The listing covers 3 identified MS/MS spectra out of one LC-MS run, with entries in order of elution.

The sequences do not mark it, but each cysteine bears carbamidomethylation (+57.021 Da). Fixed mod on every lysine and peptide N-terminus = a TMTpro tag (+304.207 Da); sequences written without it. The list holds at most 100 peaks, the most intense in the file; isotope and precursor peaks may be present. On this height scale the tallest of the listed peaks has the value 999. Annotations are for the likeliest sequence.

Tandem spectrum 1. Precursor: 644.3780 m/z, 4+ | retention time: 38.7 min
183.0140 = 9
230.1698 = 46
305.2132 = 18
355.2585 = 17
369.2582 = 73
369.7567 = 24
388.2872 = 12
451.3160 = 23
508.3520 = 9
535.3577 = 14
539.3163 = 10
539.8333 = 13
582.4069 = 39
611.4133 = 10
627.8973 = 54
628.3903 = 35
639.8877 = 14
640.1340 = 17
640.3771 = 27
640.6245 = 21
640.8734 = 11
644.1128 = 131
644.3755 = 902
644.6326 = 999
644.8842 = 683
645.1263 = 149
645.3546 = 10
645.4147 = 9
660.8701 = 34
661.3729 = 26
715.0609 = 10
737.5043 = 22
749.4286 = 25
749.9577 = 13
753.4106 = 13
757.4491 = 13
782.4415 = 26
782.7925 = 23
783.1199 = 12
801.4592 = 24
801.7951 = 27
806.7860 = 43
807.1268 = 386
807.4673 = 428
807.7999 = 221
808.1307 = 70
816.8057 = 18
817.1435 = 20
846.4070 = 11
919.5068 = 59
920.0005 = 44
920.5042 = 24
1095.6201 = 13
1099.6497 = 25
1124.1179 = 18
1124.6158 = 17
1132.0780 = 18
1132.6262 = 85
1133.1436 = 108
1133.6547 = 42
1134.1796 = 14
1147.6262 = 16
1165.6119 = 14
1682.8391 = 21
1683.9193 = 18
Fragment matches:
| m/z | ion |
|---|---|
| 451.3160 | y_1 +K |
| 535.3577 | y_3++ +WK |
| 627.8973 | y_5++ +GQ |
| 749.4286 | y_8++ +GAD |
| 919.5068 | y_11++ +PNE |
| 737.5043 | b_1 +K |
| 369.2582 | b_1++ |
| 660.8701 | b_7++ |
| 753.4106 | b_9++ +GQ |
| 639.8877 | p-H2O++++ |
| 640.1340 | p-NH3++++ |
| 305.2132 | cleaved tag |
| 369.7567 | b_1++ isotope |
| 661.3729 | b_7++ isotope |
| 920.0005 | y_11++ isotope |
| 920.5042 | y_11++ 2nd isotope |
Call: KPNEGADGQWKK [very likely]
PTMs: only the fixed ones; Formula: C91[13C]28H192N22[15N]8O31; Mass error: -9.4 ppm; Bonds covered: 5 of 11; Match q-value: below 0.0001; Order not shown by the fragments: P2-E4, G5-D7, G8-Q9, W10-K11

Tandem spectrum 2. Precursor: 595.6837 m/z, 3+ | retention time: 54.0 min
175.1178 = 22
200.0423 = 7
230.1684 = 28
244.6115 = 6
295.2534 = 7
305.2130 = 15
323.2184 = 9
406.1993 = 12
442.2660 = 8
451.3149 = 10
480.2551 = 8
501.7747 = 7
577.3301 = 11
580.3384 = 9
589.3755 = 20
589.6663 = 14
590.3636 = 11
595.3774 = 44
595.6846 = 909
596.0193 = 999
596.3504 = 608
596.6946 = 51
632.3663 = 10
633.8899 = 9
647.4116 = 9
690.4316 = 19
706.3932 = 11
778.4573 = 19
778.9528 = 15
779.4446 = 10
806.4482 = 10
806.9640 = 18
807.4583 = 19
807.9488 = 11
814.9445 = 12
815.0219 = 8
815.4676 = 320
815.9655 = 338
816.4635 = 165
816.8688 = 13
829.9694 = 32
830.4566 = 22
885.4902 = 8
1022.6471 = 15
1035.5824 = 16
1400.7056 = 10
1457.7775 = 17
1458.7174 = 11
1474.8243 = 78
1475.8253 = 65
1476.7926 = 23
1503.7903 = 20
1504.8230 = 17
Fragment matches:
| m/z | ion |
|---|---|
| 175.1178 | y_1 +R |
| 406.1993 | y_4 +SSG |
| 632.3663 | y_6 +LL |
| 589.3755 | y_8++ +KI |
| 633.8899 | b_6++ |
| 690.4316 | b_7++ +L |
| 595.6846 | p+++ |
| 305.2130 | cleaved tag |
| 596.0193 | p+++ isotope |
| 596.3504 | p+++ 2nd isotope |
Call: GMDKILLSSGR [very likely]
PTMs: only the fixed ones; Formula: C65[13C]14H139N17[15N]4O22S; Mass error: -10.2 ppm; Bonds covered: 5 of 10; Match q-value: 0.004; Order not shown by the fragments: G1-D3, K4-I5, S8-G10

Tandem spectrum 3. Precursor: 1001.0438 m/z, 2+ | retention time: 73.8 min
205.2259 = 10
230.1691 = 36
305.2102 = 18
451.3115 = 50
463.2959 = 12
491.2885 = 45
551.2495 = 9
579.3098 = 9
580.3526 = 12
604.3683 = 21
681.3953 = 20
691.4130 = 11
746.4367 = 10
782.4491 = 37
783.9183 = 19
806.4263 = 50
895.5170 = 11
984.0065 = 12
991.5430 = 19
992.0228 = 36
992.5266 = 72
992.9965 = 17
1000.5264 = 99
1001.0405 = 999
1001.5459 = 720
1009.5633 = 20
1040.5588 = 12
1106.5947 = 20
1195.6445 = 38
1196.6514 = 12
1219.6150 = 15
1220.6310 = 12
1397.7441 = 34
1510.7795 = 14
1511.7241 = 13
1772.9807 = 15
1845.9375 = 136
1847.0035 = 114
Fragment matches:
| m/z | ion |
|---|---|
| 451.3115 | y_1 +K |
| 580.3526 | y_2 +E |
| 681.3953 | y_3 +T |
| 782.4491 | y_4 +T |
| 895.5170 | y_5 +L |
| 1009.5633 | y_6 +N |
| 1195.6445 | y_7 +W |
| 1510.7795 | y_10 +ISD |
| 491.2885 | b_1 +W |
| 604.3683 | b_2 +I |
| 691.4130 | b_3 +S |
| 806.4263 | b_4 +D |
| 992.5266 | b_5 +W |
| 1219.6150 | b_7 +NL |
| 991.5430 | y_6-H2O |
| 463.2959 | a_1 |
| 992.0228 | p-H2O++ |
| 1001.0405 | p++ |
| 305.2102 | cleaved tag |
| 1001.5459 | p++ isotope |
| 1196.6514 | y_7 isotope |
Call: WISDWNLTTEK [near certain]
PTMs: only the fixed ones; Formula: C80[13C]14H143N17[15N]4O26; Mass error: -6.7 ppm; Bonds covered: 10 of 10; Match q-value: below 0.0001; Order not shown by the fragments: none

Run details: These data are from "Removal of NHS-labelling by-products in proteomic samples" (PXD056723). The study's record names Homo sapiens and Bos taurus. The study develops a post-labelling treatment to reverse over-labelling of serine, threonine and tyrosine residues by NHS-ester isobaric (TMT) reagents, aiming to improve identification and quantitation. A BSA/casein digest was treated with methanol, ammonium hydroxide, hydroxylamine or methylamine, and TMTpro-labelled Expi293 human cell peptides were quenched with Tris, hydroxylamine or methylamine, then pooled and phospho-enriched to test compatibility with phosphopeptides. Conditions of this sample: strain: Expi293; material: cell line tryptic peptides; treatment: Tris quench. The proteins underwent trypsin digestion. Mass spectrometer: Orbitrap Ascend. Fragmentation method: HCD.